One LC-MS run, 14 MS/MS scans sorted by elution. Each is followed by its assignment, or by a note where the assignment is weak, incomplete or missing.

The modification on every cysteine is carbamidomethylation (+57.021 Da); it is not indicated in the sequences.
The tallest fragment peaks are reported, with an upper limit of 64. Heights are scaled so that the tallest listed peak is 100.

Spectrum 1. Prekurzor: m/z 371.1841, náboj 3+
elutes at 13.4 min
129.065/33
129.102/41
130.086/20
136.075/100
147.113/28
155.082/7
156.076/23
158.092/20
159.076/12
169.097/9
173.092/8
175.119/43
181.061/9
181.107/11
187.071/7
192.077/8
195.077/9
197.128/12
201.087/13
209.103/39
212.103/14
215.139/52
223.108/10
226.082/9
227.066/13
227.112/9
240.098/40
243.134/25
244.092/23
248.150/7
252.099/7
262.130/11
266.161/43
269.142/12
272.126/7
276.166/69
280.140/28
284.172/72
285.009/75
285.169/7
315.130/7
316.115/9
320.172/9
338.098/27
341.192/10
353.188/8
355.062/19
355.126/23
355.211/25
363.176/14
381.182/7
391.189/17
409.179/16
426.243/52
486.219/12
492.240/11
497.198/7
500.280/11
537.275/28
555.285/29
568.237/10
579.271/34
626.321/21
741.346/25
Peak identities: 147.113: y1 +K, 284.172: y2 +H, 355.211: y3 +A, 426.243: y4 +A, 555.285: y5 +E, 626.321: y6 +A, 741.346: y7 +D, 243.134: b2 +LE, 486.219: b4 +QD, 129.102: y1-H2O, 130.086: y1-NH3, 266.161: y2-H2O, 537.275: y5-H2O, 269.142: y5-H2O(2+), 353.188: b3-H2O, 215.139: a2, 272.126: int. AEA, 280.140: int. AAH, 315.130: int. QDA, 316.115: int. DAE
Peptide candidates: {"LEQDAEAAHK": "near certain"}

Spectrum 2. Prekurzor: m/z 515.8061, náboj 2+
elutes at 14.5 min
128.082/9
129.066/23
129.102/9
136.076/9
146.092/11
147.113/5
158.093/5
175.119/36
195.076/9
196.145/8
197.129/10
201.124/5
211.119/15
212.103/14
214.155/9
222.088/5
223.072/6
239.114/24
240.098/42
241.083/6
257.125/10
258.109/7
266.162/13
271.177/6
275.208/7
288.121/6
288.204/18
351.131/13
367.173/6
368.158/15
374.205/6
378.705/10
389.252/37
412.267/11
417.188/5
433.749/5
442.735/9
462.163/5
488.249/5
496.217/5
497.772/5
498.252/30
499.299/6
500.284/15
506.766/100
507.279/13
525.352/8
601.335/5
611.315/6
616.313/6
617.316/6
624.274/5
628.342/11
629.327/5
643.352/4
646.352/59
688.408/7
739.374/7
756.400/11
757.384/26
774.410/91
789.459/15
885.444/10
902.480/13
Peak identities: 147.113: y1 +K, 275.208: y2 +K, 412.267: y3 +H, 525.352: y4 +I, 688.408: y5 +Y, 789.459: y6 +T, 756.400: b6, 378.705: b6(2+), 129.102: y1-H2O, 488.249: b4-H2O, 601.335: b5-H2O, 739.374: b6-NH3, 433.749: b7-H2O(2+), 214.155: a2, 136.076: immonium Y
Peptide candidates: {"QLTYIHKK": "very likely"}

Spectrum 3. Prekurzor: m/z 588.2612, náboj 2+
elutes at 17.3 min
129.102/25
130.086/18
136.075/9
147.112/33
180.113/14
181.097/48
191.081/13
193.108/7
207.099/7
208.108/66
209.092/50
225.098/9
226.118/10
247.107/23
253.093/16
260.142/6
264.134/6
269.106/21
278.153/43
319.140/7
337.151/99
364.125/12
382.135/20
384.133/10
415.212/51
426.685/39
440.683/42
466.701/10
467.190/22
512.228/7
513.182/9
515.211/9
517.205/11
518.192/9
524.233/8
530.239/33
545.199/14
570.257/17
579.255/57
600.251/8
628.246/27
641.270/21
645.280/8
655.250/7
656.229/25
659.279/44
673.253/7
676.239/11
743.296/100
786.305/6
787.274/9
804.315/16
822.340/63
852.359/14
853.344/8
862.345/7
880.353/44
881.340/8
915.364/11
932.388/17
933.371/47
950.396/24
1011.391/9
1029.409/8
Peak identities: 147.112: y1 +K, 278.153: y2 +M, 415.212: y3 +H, 530.239: y4 +D, 659.279: y5 +E, 822.340: y6 +Y, 950.396: y7 +Q, 524.233: y8(2+) +P, 226.118: b2 +QP, 1029.409: b8, 515.211: b8(2+), 129.102: y1-H2O, 130.086: y1-NH3, 260.142: y2-H2O, 512.228: y4-H2O, 641.270: y5-H2O, 932.388: y7-H2O, 933.371: y7-NH3, 466.701: y7-H2O(2+), 467.190: y7-NH3(2+), 208.108: b2-H2O, 209.092: b2-NH3, 337.151: b3-NH3, 743.296: b6-H2O, 880.353: b7-H2O, 881.340: b7-NH3, 440.683: b7-H2O(2+), 1011.391: b8-H2O, 579.255: prec-H2O(2+), 225.098: int. DH-CO, 253.093: int. DH, 269.106: int. HM, 364.125: int. EDH-H2O, 382.135: int. EDH, 384.133: int. DHM, 545.199: int. YEDH, 136.075: immonium Y
Peptide candidates: {"QPQYEDHMK": "near certain"}

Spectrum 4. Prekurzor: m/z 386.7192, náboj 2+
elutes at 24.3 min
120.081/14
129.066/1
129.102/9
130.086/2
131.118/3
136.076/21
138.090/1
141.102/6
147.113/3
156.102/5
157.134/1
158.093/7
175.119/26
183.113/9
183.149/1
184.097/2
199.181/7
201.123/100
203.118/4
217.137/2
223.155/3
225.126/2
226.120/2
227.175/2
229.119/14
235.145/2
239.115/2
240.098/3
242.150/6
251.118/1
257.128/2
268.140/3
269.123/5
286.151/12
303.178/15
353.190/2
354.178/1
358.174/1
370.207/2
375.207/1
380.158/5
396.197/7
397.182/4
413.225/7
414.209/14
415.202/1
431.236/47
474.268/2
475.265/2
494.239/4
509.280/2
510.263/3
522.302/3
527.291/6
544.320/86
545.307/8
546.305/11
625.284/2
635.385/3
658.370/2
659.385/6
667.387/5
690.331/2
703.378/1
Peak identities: 175.119: y1 +R, 431.236: y4 +NAA, 544.320: y5 +I, 229.119: b2 +DI, 158.093: y1-NH3, 413.225: y4-H2O, 414.209: y4-NH3, 201.123: a2, 199.181: int. II-CO, 227.175: int. II, 370.207: int. INAA
Peptide candidates: {"DIINAAR": "very likely"}

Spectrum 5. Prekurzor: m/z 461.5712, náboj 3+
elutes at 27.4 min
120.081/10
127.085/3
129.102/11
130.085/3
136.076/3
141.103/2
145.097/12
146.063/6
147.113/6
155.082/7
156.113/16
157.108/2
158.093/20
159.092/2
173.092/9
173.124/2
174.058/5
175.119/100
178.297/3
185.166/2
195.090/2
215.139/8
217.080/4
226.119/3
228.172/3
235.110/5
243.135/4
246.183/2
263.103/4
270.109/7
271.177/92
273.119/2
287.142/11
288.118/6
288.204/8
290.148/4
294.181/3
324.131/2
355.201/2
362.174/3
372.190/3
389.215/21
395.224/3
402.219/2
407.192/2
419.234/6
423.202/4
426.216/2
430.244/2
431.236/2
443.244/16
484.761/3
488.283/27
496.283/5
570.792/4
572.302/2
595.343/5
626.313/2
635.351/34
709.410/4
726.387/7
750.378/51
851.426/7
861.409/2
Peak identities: 147.113: y1 +K, 294.181: y2 +F, 395.224: y3 +T, 496.283: y4 +T, 595.343: y5 +V, 726.387: y6 +M, 484.761: y8(2+) +NK, 570.792: y10(2+) +GD, 243.135: b2 +LE, 129.102: y1-H2O, 130.085: y1-NH3, 419.234: y7-NH3(2+), 626.313: y11-H2O(2+), 215.139: a2, 120.081: immonium F
Peptide candidates: {"LEGDNKMVTTFK": "very likely"}
Probably mixed in: ATDFVVDR (2+), giving 173.092: b2, 175.119: y1, 288.118: b3, 290.148: y2, 389.215: y3, 488.283: y4, 635.351: y5, 750.378: y6, 851.426: y7

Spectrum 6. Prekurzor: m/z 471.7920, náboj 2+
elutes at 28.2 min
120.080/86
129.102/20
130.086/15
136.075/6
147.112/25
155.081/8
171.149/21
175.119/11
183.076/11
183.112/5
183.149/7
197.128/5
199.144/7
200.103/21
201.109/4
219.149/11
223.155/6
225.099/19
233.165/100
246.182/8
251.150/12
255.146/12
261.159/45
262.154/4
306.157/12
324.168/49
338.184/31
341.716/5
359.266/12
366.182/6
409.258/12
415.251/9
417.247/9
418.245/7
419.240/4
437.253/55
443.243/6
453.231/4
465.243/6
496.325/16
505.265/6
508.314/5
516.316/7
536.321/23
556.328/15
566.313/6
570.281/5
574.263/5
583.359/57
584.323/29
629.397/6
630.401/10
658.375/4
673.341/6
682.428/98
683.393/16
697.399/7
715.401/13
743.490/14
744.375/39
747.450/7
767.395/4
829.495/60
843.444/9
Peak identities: 147.112: y1 +K, 246.182: y2 +V, 359.266: y3 +I, 496.325: y4 +H, 583.359: y5 +S, 682.428: y6 +V, 341.716: y6(2+), 829.495: y7 +F, 415.251: y7(2+), 261.159: b2 +LF, 584.323: b5 +VSH, 697.399: b6 +I, 129.102: y1-H2O, 130.086: y1-NH3, 566.313: b5-H2O, 233.165: a2, 556.328: a5, 223.155: int. HI-CO, 225.099: int. SH, 251.150: int. HI, 306.157: int. VSH-H2O, 324.168: int. VSH, 338.184: int. SHI, 437.253: int. VSHI, 120.080: immonium F
Peptide candidates: {"LFVSHIVK": "near certain"}

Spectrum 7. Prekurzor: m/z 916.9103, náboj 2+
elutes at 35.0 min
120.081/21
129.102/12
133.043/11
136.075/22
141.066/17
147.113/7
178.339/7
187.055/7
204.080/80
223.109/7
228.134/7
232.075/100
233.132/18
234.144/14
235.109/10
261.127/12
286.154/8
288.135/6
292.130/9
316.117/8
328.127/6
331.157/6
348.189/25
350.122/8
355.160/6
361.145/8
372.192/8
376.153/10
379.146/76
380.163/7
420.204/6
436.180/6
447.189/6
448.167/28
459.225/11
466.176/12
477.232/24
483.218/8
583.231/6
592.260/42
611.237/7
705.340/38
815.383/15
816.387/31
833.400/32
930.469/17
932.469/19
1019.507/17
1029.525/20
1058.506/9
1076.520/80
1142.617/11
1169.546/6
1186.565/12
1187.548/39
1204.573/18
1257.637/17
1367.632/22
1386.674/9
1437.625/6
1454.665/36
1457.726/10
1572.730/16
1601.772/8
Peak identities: 147.113: y1 +K, 234.144: y2 +S, 348.189: y3 +N, 477.232: y4 +E, 592.260: y5 +D, 705.340: y6 +L, 833.400: y7 +Q, 932.469: y8 +V, 1019.507: y9 +S, 1076.520: y10 +G, 1204.573: y11 +Q, 1367.632: y12 +Y, 1454.665: y13 +S, 1601.772: y14 +F, 232.075: b2 +CA, 379.146: b3 +F, 466.176: b4 +S, 129.102: y1-H2O, 331.157: y3-NH3, 459.225: y4-H2O, 815.383: y7-H2O, 816.387: y7-NH3, 1058.506: y10-H2O, 1186.565: y11-H2O, 1187.548: y11-NH3, 1437.625: y13-NH3, 448.167: b4-H2O, 611.237: b5-H2O, 133.043: a1, 204.080: a2, 228.134: int. VQ, 235.109: int. FS, 292.130: int. YQ, 436.180: int. SYQG, 120.081: immonium F, 136.075: immonium Y
Peptide candidates: {"CAFSYQGSVQLDENSK": "near certain"}

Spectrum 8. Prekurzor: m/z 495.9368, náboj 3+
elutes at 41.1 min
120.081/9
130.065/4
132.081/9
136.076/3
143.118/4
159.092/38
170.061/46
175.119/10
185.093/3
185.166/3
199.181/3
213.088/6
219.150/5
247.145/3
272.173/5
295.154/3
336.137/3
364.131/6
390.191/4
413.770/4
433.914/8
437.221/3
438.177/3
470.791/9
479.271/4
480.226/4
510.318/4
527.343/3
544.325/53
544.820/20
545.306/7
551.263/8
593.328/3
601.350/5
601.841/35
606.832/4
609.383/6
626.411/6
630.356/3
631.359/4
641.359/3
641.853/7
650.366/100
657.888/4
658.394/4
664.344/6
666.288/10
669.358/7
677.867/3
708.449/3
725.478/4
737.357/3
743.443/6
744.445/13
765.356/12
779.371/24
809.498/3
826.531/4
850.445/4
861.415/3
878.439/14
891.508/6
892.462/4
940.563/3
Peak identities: 175.119: y1 +R, 272.173: y2 +P, 527.343: y4 +VR, 626.411: y5 +V, 725.478: y6 +V, 826.531: y7 +T, 413.770: y7(2+), 940.563: y8 +N, 470.791: y8(2+), 544.325: y9(2+) +F, 601.841: y10(2+) +D, 650.366: y11(2+) +P, 433.914: y11(3+), 510.318: y4-NH3, 609.383: y5-NH3, 708.449: y6-NH3, 809.498: y7-NH3, 593.328: y10-NH3(2+), 641.359: y11-H2O(2+), 641.853: y11-NH3(2+), 185.093: int. PD-CO, 213.088: int. PD, 120.081: immonium F, 159.092: immonium W
Peptide candidates: {"WPDFNTVVVRPR": "near certain"}

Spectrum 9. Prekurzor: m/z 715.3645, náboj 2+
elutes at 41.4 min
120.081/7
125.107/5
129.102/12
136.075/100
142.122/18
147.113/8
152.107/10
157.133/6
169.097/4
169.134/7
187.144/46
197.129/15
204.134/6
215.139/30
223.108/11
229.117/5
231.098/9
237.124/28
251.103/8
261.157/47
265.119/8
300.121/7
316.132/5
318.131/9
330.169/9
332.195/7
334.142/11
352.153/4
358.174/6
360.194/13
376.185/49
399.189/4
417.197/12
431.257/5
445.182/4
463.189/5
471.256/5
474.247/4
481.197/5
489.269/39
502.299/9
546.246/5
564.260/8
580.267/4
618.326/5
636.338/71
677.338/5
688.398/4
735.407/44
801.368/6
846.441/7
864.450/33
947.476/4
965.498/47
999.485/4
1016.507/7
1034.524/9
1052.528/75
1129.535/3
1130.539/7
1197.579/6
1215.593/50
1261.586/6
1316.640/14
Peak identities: 147.113: y1 +K, 204.134: y2 +G, 261.157: y3 +G, 376.185: y4 +D, 489.269: y5 +L, 636.338: y6 +F, 735.407: y7 +V, 864.450: y8 +E, 965.498: y9 +T, 1052.528: y10 +S, 1215.593: y11 +Y, 1316.640: y12 +T, 215.139: b2 +LT, 129.102: y1-H2O, 358.174: y4-H2O, 471.256: y5-H2O, 618.326: y6-H2O, 846.441: y8-H2O, 474.247: y9-H2O(2+), 1034.524: y10-H2O, 1197.579: y11-H2O, 197.129: b2-H2O, 360.194: b3-H2O, 187.144: a2, 223.108: int. YS-CO, 229.117: int. EV, 231.098: int. TE, 237.124: int. TY-CO, 251.103: int. YS, 265.119: int. TY, 300.121: int. STE-H2O, 318.131: int. STE, 330.169: int. TEV, 334.142: int. TYS-H2O, 352.153: int. TYS, 417.197: int. STEV, 481.197: int. YSTE, 120.081: immonium F, 136.075: immonium Y
Peptide candidates: {"LTYSTEVFLDGGK": "near certain"}

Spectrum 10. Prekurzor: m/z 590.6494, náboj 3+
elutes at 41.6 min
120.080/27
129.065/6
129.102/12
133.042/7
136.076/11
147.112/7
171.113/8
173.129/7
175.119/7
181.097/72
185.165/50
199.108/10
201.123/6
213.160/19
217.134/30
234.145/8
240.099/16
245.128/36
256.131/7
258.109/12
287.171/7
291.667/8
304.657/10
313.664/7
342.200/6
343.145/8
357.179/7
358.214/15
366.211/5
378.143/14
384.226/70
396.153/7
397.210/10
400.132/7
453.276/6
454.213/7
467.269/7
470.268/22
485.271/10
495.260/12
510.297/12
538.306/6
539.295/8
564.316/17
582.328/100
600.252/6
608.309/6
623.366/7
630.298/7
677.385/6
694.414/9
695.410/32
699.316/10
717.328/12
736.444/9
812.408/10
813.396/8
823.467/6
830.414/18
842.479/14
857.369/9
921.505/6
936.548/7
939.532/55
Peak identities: 147.112: y1 +K, 357.179: b3 +QDI, 470.268: b4 +L, 842.479: b7 +LMK, 939.532: b8 +P, 812.408: b13(2+), 129.102: y1-H2O, 813.396: y6-H2O, 921.505: b8-H2O, 120.080: immonium F, 133.042: immonium C(cam), 136.076: immonium Y
Peptide candidates: {"QDILLMKPYFITCK": "toss-up"}

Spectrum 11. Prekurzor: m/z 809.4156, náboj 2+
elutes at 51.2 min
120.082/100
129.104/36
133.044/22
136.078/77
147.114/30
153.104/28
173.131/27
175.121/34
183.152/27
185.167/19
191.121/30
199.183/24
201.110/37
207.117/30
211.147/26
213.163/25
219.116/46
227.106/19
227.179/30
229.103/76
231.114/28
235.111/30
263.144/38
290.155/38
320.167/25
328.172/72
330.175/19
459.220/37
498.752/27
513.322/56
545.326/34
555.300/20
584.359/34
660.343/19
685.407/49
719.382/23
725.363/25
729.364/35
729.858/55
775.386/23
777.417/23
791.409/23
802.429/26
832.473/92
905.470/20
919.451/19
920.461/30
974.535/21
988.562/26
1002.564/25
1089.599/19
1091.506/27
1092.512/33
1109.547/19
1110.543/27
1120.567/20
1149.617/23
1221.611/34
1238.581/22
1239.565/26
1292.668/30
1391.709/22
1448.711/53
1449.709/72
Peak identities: 147.114: y1 +K, 1002.564: y8, 1149.617: y9 +F, 235.111: b2 +YA, 129.104: y1-H2O, 719.382: y12-NH3(2+), 207.117: a2, 120.082: immonium F, 136.078: immonium Y
Peptide candidates: {"YASFFSLHLLEYK": "toss-up", "KM(+15.99)TSAIARWHSSAR": "long shot"}
Another sequence also explains some of the peaks.

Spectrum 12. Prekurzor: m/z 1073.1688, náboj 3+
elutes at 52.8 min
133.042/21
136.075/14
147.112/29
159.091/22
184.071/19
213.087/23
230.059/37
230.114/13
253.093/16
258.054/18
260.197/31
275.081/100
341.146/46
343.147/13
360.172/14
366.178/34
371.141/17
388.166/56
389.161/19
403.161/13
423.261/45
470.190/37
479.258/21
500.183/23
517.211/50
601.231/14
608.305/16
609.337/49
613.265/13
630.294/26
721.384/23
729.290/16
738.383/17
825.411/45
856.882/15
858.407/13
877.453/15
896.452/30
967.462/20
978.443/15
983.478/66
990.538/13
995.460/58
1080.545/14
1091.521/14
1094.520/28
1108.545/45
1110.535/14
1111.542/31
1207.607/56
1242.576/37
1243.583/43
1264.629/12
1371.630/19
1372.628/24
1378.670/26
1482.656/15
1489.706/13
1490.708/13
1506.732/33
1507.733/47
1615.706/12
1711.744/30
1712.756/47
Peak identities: 147.112: y1 +K, 260.197: y2 +L, 423.261: y3 +Y, 609.337: y4 +W, 738.383: y5 +E, 825.411: y6 +S, 896.452: y7 +A, 983.478: y8 +S, 1111.542: y9 +Q, 1242.576: y10 +M, 1371.630: y11 +E, 1711.744: y14 +PDQ, 275.081: b2 +CN, 388.166: b3 +L, 517.211: b4 +E, 630.294: b5 +I, 858.407: b7 +ID, 995.460: b8 +H, 1108.545: b9 +I, 1207.607: b10 +V, 1264.629: b11 +G, 1378.670: b12 +N, 1506.732: b13 +Q, 1094.520: y9-NH3, 1482.656: y12-NH3, 258.054: b2-NH3, 371.141: b3-NH3, 500.183: b4-NH3, 613.265: b5-NH3, 978.443: b8-NH3, 1091.521: b9-NH3, 1489.706: b13-NH3, 133.042: a1, 360.172: a3, 967.462: a8, 1080.545: a9, 213.087: int. PD, 253.093: int. DH, 341.146: int. QPD, 366.178: int. IDH, 403.161: int. SEW, 470.190: int. PDQE, 479.258: int. IIDH, 601.231: int. PDQEM, 729.290: int. PDQEMQ, 136.075: immonium Y, 159.091: immonium W, 1243.583: y10+i, 1372.628: y11+i, 1490.708: b13-NH3+i, 1507.733: b13+i, 1712.756: y14+i
Peptide candidates: {"CNLEIIDHIVGNQPDQEMQSASEWYLK": "near certain"}

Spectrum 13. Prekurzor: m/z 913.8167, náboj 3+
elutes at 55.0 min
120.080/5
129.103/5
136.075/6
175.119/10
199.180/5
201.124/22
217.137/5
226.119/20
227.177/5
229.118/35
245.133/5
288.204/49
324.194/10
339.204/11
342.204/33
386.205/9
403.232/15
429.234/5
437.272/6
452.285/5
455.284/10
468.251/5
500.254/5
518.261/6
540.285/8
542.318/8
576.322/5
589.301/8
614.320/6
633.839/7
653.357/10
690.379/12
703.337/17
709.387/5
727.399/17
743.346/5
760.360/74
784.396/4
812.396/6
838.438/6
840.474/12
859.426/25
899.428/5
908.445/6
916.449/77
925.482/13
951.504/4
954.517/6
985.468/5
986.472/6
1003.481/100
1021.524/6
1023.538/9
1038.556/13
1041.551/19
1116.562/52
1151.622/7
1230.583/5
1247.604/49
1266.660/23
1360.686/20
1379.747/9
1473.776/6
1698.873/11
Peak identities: 175.119: y1 +R, 288.204: y2 +L, 403.232: y3 +D, 518.261: y4 +D, 589.301: y5 +A, 703.337: y6 +N, 760.360: y7 +G, 859.426: y8 +V, 916.449: y9 +G, 1003.481: y10 +S, 1116.562: y11 +L, 1247.604: y12 +M, 1360.686: y13 +L, 1473.776: y14 +L, 1698.873: y16 +PQ, 229.118: b2 +EV, 342.204: b3 +I, 455.284: b4 +L, 542.318: b5 +S, 727.399: b8 +GGA, 840.474: b9 +I, 954.517: b10 +N, 1041.551: b11 +S, 1266.660: b13 +PQ, 1379.747: b14 +L, 386.205: y3-NH3, 500.254: y4-H2O, 899.428: y9-NH3, 985.468: y10-H2O, 1230.583: y12-NH3, 324.194: b3-H2O, 437.272: b4-H2O, 709.387: b8-H2O, 1023.538: b11-H2O, 201.124: a2, 199.180: int. IL-CO, 217.137: int. LM-CO, 226.119: int. PQ, 227.177: int. IL, 245.133: int. LM, 339.204: int. PQL, 452.285: int. PQLL
Peptide candidates: {"EVILSGGAINSPQLLMLSGVGNADDLR": "near certain"}

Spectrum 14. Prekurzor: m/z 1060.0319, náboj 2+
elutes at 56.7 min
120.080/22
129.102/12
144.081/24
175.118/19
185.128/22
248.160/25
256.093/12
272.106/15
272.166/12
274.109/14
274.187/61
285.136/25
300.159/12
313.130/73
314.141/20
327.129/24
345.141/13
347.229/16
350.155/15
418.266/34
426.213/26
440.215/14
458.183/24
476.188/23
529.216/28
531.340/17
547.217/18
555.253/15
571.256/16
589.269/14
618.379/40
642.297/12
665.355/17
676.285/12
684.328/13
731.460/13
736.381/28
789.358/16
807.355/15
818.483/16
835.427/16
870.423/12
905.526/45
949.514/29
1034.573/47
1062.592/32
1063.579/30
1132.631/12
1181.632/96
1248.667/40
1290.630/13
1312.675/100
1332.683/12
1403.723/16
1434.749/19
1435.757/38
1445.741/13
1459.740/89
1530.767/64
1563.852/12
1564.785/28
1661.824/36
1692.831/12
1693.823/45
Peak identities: 248.160: y2 +TK, 347.229: y3 +V, 418.266: y4 +A, 531.340: y5 +L, 618.379: y6 +S, 731.460: y7 +L, 818.483: y8 +S, 905.526: y9 +S, 1034.573: y10 +E, 1181.632: y11 +F, 1312.675: y12 +M, 1459.740: y13 +F, 1530.767: y14 +A, 1661.824: y15 +M, 185.128: b2 +IA, 300.159: b3 +D, 589.269: b6 +GTM, 807.355: b8 +AF, 129.102: y1-H2O, 440.215: b5-H2O, 571.256: b6-H2O, 642.297: b7-H2O, 789.358: b8-H2O, 272.166: a3, 345.141: int. ADGT, 120.080: immonium F
Peptide candidates: {"IADGTMAFMFESSLSLAVTK": "near certain"}

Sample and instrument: The sample was prepared from Mus musculus. The digesting enzyme was trypsin. Acquisition details: instrument Orbitrap Fusion Lumos, fragmentation HCD.